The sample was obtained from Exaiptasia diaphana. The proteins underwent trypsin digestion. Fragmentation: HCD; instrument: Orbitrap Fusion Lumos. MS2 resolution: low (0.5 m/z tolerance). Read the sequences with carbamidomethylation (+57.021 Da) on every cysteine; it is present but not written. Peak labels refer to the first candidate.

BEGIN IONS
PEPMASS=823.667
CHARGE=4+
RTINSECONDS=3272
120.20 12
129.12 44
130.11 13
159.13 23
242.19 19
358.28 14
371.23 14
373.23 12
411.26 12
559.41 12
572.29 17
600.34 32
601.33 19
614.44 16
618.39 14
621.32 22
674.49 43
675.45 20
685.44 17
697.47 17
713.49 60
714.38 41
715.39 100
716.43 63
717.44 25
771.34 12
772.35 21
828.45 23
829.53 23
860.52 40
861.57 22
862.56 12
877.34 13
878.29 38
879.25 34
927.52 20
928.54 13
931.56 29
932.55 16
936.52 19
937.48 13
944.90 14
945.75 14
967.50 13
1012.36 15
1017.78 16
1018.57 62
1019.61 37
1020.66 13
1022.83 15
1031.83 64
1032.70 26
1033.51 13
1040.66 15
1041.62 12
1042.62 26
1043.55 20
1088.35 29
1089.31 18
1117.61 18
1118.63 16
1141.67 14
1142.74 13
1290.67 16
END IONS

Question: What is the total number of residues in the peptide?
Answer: The peptide has 29 residues.

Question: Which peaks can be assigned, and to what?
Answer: {"y6": 674.49, "y7 +W": 860.52, "y8 +A": 931.56, "y9 +S": 1018.57, "y10 +V": 1117.61, "y10^2+": 559.41, "y17^2+": 944.90, "y27^3+": 1017.78, "b2 +LQ": 242.19, "b3 +E": 371.23, "b5 +IH": 621.32, "b11": 1290.67, "b18^2+": 1031.83, "b19^2+ +I": 1088.35, "y1-H2O": 129.12, "y3-NH3": 373.23, "y5-NH3": 600.34, "b7-H2O": 829.53, "imm. W": 159.13, "y6 isotope": 675.45, "y7 isotope": 861.57, "y8 isotope": 932.55, "y9 isotope": 1019.61, "y10 isotope": 1118.63}

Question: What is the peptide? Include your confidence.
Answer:
1) LQEIHPENAEEISAKQDEIVSAWGNLKDK, firm

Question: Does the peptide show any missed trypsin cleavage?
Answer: 2 found, after K15 and K27.

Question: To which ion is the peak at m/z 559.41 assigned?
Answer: The identity of the m/z 559.41 peak is y10^2+: the last 10 residues (VSAWGNLKDK), charge 2+.